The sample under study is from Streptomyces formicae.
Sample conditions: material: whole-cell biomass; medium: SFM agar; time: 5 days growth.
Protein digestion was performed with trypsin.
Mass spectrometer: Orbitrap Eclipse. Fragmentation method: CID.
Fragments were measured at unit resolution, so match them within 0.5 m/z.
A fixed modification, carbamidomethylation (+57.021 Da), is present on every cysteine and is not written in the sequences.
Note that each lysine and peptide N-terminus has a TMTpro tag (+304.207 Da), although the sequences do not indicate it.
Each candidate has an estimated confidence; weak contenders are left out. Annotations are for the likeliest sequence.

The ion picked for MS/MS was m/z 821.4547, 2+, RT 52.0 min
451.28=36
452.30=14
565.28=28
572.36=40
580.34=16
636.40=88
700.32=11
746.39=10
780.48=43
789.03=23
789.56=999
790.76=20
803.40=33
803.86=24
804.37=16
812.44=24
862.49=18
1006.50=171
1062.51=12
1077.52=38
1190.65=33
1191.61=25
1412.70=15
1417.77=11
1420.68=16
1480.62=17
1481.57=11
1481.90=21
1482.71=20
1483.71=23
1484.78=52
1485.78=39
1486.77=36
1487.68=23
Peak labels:
* 451.28 = y1 +K
* 580.34 = y2 +E
* 780.48 = y4 +AE
* 1006.50 = y6 +PE
* 1077.52 = y7 +A
* 1190.65 = y8 +L
* 565.28 = b2 +M[+15.9949]L
* 636.40 = b3 +A
* 862.49 = b5 +PE
* 1062.51 = b7 +AE
* 1191.61 = b8 +E
* 812.44 = precursor-18(2+)
Leading candidate: M[+15.9949]LAPEAEEK, firm
PTMs: oxidation on M1
Elemental formula: C59[13C]14H122N12[15N]4O23S
Matched intensity: 27%
Protein's organism: Streptomyces formicae